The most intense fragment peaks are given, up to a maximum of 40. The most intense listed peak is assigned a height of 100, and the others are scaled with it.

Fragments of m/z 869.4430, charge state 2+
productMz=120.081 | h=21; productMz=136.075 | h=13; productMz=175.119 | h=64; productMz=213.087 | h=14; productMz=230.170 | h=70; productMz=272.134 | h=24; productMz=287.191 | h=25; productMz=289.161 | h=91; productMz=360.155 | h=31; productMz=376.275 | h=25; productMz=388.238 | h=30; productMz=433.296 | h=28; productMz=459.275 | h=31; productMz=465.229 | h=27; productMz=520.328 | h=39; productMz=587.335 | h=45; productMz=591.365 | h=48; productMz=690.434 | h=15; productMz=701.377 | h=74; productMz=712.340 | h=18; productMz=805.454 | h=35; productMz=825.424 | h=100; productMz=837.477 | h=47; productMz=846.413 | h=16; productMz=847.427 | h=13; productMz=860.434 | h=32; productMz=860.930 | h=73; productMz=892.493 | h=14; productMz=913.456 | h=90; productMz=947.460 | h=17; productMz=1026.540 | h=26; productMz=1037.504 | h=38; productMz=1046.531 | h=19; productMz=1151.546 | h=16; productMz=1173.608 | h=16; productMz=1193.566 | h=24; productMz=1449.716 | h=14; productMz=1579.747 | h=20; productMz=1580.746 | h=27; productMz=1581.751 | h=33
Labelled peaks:
y1: 175.119
y2: 289.161
y5: 712.340
y6: 825.424
y8: 1037.504
y9: 1151.546
b1: 287.191
b2: 388.238
b3: 459.275
b4: 587.335
b5: 701.377
b7: 913.456
b8: 1026.540
b9: 1173.608
b11: 1449.716
y2-NH3: 272.134
precursor-H2O(2+): 860.434
precursor-NH3(2+): 860.930
internal PD: 213.087
Imm-F: 120.081
cleaved tag: 230.170
Top hit: [TMT6plex]-GTAQNPDIFFQ[Deamidated]NR (confidence 0.98)
Calculated mass: 1736.8685 Da
Explained intensity: 65%
Cleavages seen: 10 of 12
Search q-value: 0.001
Protein match: Pyruvate:ferredoxin oxidoreductase (nifJ, A0ABX6NC80)
Position in protein: 217-229
Taxon: Oceanidesulfovibrio marinus
Residues the ladder does not order: P6-D7, F10-Q11

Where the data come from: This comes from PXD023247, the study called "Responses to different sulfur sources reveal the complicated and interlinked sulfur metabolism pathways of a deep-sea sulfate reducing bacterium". The sample originates from Oceanidesulfovibrio marinus. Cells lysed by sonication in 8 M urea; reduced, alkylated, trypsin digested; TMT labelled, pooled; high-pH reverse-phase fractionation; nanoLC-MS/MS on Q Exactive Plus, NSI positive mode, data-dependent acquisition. Conditions of this sample: run type: fraction series; strain: CS1; material: cells. Cleavage enzyme: trypsin. The fragmentation method was HCD, and the measurements were made on Q Exactive Plus.